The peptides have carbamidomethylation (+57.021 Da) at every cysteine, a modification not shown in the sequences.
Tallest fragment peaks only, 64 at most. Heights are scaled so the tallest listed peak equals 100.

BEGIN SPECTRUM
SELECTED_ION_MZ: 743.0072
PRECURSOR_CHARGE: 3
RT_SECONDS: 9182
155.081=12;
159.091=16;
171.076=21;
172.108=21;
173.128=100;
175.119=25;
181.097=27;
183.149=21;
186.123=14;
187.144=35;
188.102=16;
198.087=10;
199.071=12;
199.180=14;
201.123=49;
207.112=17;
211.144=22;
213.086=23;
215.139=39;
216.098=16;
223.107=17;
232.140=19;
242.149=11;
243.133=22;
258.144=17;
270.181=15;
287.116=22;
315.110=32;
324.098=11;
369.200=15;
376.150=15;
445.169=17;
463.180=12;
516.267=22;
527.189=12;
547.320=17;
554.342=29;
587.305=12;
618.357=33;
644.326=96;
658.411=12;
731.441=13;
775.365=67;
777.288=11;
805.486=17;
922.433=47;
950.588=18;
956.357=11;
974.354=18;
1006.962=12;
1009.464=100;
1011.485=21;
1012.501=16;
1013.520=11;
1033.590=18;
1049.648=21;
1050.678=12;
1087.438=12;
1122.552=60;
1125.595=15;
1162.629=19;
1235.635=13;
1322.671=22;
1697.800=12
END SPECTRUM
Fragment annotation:
175.119 → y1
232.140 → y2
369.200 → y3
516.267 → y4
587.305 → y5
644.326 → y6
775.365 → y7
922.433 → y8
1009.464 → y9
1122.552 → y10
1235.635 → y11
1322.671 → y12
1697.800 → y15
216.098 → b2
198.087 → b2-H2O
199.071 → b2-NH3
188.102 → a2
315.110 → PGC internal
376.150 → PDY internal
463.180 → PDYS internal
527.189 → PGCPD internal
Possible sequences:
* QSPGCPDYSILSFMGAFHGR (99%)
PTMs: only the fixed ones; Elemental formula: C98H143N27O29S2; Monoisotopic mass: 2225.9986 Da; Cleavages seen: 14 of 19; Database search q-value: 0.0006; Taxon: Mus musculus; Cleavage: one end was not made by the enzyme; Order not shown by the fragments: Q1-S2, P3-C5, P6-Y8

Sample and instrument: Biological source: Mus musculus. Experimental condition: genotype: wild type. Proteolysis: trypsin. Fragmentation: HCD; instrument: Q Exactive Plus.